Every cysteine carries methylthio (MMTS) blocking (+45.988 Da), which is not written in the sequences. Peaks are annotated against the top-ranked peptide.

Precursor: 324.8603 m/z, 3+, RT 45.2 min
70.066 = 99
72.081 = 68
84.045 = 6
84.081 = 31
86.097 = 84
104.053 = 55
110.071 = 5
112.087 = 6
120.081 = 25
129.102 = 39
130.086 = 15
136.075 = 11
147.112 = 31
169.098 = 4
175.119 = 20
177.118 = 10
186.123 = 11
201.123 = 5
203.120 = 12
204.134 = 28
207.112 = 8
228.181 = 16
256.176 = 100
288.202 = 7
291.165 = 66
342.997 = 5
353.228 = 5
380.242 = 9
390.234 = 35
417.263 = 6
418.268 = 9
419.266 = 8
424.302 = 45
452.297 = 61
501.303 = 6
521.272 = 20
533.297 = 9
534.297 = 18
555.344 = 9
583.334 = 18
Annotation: 70.066 is immonium P, 72.081 is immonium V, 84.081 is immonium K-NH3, 104.053 is immonium M, 112.087 is immonium R-NH3, 120.081 is b2-NH3 2+, 129.102 is y1-H2O, 130.086 is y1-NH3, 147.112 is y1, 177.118 is b3 2+, 186.123 is y2-H2O, 204.134 is y2, 228.181 is a2, 256.176 is b2, 291.165 is y3, 353.228 is b3, 390.234 is y4, 424.302 is a4, 452.297 is b4, 521.272 is y5, 555.344 is a5, 583.334 is b5
Best match: RVPVMVSGK, 99%
Modifications: none | Precursor mass error: +0.5 ppm | Share of listed intensity explained: 77% | Bonds covered: 7 of 8 | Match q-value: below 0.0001 | Taxon: Saccharomyces cerevisiae | Order taken from the database: R1-V2

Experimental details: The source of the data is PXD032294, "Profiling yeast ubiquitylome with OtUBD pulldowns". Source organism: Saccharomyces cerevisiae. Recorded for this sample: material: whole cell lysate, affinity pulldown eluate; medium: YPD; time: mid-exponential phase. For digestion, trypsin was used. Tandem mass spectra were obtained on Q Exactive.